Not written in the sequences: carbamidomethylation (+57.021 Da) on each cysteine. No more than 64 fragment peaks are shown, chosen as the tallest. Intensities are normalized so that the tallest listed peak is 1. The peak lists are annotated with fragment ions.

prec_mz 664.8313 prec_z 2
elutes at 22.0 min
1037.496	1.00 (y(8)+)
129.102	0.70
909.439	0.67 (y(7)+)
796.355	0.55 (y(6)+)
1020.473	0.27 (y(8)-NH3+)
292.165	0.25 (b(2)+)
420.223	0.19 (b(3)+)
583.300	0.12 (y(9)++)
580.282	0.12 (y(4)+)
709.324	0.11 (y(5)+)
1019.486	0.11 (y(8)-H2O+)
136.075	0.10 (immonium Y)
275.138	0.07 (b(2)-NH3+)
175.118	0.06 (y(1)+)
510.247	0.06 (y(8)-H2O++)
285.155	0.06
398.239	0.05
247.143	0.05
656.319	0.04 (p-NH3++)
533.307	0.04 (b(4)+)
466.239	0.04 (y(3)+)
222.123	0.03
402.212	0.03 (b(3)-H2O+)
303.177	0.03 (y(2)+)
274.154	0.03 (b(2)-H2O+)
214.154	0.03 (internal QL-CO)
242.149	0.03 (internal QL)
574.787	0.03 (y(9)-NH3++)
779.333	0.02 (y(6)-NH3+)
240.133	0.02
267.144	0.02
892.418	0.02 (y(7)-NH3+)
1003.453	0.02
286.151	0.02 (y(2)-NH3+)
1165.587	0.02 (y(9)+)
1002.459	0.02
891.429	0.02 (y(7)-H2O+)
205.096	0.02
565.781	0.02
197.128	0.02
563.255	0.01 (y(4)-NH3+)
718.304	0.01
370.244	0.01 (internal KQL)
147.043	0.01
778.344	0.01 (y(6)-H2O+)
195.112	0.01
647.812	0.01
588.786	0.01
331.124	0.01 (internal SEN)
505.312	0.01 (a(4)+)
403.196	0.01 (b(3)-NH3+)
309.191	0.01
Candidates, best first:
1. YKQLSENYQR | 99%
PTMs: none
Formula: C58H89N17O19
Theoretical neutral mass: 1327.6521 Da
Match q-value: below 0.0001
Source protein: Heavy metal efflux pump, CzcA family (Fjoh_4462, A5FBE9)
Taxon: Flavobacterium johnsoniae
Neutral mass: 1327.648 Da
Residues the ladder does not order: none

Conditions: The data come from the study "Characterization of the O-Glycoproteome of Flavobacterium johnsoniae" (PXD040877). Sample from Flavobacterium johnsoniae UW101. Experimental condition: strain: UW101; extract: SDS-PAGE gel bands, trypsin digest. Proteins were subjected to digestion with trypsin. The instrument used was Orbitrap Fusion Lumos.